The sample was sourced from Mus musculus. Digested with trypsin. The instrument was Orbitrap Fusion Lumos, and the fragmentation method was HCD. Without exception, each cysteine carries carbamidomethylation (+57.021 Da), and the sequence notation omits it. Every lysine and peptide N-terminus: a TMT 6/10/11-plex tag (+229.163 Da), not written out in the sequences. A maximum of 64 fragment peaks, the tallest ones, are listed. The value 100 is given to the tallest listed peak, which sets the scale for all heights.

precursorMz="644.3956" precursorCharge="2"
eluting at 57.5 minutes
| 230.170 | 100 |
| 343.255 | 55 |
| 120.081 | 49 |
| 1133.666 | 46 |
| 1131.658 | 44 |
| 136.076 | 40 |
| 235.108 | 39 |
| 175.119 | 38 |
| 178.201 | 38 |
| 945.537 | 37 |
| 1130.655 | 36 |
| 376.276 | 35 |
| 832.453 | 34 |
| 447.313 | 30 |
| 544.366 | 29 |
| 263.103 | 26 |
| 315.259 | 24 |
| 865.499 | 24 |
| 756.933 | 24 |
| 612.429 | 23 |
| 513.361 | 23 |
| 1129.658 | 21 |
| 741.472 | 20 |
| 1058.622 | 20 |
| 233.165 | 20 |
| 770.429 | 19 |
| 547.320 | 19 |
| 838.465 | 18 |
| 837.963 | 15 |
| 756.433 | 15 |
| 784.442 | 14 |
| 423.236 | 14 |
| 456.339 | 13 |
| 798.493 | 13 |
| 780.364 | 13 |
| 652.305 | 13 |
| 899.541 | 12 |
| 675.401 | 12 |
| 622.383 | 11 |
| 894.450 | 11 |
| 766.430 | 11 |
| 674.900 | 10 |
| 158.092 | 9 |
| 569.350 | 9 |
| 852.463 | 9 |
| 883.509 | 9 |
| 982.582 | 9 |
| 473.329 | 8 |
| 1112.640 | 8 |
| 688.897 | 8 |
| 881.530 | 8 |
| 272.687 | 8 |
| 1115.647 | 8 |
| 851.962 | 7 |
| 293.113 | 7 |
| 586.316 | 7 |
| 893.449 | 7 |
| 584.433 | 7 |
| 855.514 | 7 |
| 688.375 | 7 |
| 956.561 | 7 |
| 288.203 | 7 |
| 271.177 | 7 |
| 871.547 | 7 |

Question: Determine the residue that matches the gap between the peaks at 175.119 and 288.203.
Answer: Between the peaks lies a gap of 113.084, matching leucine or isoleucine (L/I), for which the residue mass is 113.084.

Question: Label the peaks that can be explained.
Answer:
  175.119 y1 +R
  288.203 y2 +L
  547.320 y5 +GTT
  832.453 y8 +GVE
  945.537 y9 +L
  343.255 b1 +L
  456.339 b2 +L
  513.361 b3 +G
  612.429 b4 +V
  741.472 b5 +E
  798.493 b6 +G
  899.541 b7 +T
  158.092 y1-NH3
  271.177 y2-NH3
  881.530 b7-H2O
  982.582 b8-H2O
  315.259 a1
  584.433 a4
  871.547 a7
  230.170 intact tag

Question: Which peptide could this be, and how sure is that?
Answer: LLGVEGTTLR
Match confidence: 0.99

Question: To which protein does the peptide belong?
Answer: Unconventional myosin-Ic (Myo1c, Q9WTI7), residues 341 to 350.

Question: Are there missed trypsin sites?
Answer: No site was missed.

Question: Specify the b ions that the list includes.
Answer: b1, b2, b3, b4, b5, b6 and b7.